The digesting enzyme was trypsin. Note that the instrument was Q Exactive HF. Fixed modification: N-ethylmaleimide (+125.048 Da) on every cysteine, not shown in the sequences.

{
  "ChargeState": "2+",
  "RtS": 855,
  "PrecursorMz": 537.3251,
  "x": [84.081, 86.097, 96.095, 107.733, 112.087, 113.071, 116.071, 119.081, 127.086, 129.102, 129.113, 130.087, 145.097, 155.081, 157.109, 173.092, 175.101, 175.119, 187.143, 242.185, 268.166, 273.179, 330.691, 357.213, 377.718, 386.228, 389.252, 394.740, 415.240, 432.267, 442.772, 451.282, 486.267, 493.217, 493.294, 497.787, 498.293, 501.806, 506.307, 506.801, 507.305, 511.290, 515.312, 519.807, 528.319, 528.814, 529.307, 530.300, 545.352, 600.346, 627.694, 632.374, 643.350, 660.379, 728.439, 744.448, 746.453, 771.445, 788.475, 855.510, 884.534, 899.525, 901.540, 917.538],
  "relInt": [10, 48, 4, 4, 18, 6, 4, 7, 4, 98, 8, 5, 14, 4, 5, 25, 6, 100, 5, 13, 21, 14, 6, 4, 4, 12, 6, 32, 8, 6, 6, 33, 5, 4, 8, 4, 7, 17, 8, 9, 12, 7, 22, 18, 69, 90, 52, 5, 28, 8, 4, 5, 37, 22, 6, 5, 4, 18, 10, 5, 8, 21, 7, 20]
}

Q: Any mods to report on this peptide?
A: No modifications to list.

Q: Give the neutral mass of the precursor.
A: 1072.636 Da, the result of (m/z minus 1.00728) times 2.

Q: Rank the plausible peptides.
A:
1) ATLKDITRR | 0.99

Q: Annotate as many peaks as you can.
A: 84.081 Imm-K-NH3, 86.097 Imm-L/I, 112.087 Imm-R-NH3, 129.113 Imm-R, 145.097 a2, 155.081 b2-H2O, 157.109 y1-H2O, 173.092 b2, 175.119 y1, 242.185 int(LK), 268.166 b3-H2O, 273.179 y4^2+, 330.691 y5^2+, 357.213 int(LKD), 386.228 y6-NH3^2+, 394.740 y6^2+, 415.240 y3-NH3, 432.267 y3, 442.772 y7-NH3^2+, 451.282 y7^2+, 486.267 int(DITR), 493.294 y8-NH3^2+, 501.806 y8^2+, 511.290 b5-H2O, 528.319 prec-H2O^2+, 528.814 prec-NH3^2+, 545.352 y4, 643.350 y5-NH3, 660.379 y5, 771.445 y6-NH3, 788.475 y6, 884.534 y7-NH3, 899.525 b8